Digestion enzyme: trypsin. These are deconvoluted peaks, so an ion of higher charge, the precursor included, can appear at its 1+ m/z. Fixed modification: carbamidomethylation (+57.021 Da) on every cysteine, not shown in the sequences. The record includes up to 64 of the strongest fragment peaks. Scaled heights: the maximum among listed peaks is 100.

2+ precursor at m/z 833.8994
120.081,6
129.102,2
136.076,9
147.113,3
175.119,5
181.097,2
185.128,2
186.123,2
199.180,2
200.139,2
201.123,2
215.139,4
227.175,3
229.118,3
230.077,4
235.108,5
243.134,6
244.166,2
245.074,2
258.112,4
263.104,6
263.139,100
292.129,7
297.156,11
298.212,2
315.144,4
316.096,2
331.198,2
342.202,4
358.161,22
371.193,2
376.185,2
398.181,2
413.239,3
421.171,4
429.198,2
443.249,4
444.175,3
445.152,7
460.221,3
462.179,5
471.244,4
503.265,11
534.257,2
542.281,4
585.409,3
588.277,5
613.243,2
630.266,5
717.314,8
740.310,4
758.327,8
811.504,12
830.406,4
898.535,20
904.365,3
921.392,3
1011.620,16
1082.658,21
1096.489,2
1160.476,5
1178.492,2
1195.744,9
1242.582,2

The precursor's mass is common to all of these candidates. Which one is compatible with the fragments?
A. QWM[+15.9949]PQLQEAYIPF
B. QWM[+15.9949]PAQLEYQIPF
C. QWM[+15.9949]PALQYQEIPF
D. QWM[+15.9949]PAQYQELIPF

Best fit: D
b and y ion matches: 3 for A, 5 for B, 4 for C and 7 for D.

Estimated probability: 0.98
Assignments: 120.081 -> immonium F, 136.076 -> immonium Y, 263.139 -> y2, 297.156 -> int PAQ, 315.144 -> b2, 371.193 -> int QEL, 398.181 -> b3-CH4SO, 421.171 -> int YQE, 445.152 -> b3-NH3, 460.221 -> int PAQY, 462.179 -> b3, 534.257 -> int YQEL, 588.277 -> int PAQYQ, 613.243 -> b5-NH3, 630.266 -> b5, 717.314 -> int PAQYQE, 740.310 -> b6-H2O, 758.327 -> b6, 904.365 -> b7-NH3, 921.392 -> b7, 1160.476 -> b9-H2O, 1178.492 -> b9